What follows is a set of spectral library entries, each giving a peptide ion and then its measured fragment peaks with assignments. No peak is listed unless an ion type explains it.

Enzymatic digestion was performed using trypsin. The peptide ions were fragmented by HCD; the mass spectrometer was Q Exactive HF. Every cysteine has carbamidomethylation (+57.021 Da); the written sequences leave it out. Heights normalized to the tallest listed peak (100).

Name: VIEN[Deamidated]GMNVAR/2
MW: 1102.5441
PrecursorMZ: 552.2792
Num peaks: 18
143.12 2 internal-VA-CO
158.09 2 y1-NH3
171.11 2 internal-VA
175.12 11 y1
185.16 100 a2
213.16 21 b2
215.14 6 internal-IE-CO
243.13 3 internal-IE
246.16 8 y2
345.23 3 y3
442.24 2 y4-NH3
459.27 3 y4
647.33 16 y6
745.33 2 y7-NH3
762.36 17 y7
873.39 4 y8-H2O
891.40 28 y8
1004.48 1 y9
How sure: 99%